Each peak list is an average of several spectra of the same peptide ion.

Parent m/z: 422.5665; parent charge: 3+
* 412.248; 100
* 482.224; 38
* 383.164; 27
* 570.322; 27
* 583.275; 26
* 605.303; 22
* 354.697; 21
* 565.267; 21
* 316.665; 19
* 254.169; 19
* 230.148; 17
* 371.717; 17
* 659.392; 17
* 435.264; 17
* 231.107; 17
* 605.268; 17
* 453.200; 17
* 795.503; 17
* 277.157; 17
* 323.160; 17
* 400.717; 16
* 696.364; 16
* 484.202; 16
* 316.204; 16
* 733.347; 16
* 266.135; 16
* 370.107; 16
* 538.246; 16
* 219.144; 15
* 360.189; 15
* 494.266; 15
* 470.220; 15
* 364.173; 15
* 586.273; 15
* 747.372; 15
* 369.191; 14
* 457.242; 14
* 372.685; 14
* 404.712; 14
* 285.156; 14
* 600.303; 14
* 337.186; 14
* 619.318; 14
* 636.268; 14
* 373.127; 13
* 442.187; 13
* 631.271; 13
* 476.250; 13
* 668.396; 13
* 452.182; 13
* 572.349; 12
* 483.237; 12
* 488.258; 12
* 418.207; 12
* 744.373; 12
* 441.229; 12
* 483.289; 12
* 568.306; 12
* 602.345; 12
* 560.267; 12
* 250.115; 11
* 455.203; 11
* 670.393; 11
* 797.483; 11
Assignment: SGTHVTISAPPAK
Estimated confidence: 99%
Mods: none
Share of listed intensity explained: 28%
Ion assignments:
m/z 277.157: y6-NH3^2
m/z 337.186: internal-APPA
m/z 383.164: b4
m/z 412.248: y4
m/z 476.250: b10^2
m/z 482.224: b5
m/z 483.289: y5
m/z 565.267: b6-H2O
m/z 570.322: y6
m/z 583.275: b6
m/z 696.364: b7

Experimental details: The material is from Zea mays. Fragmentation used: CID.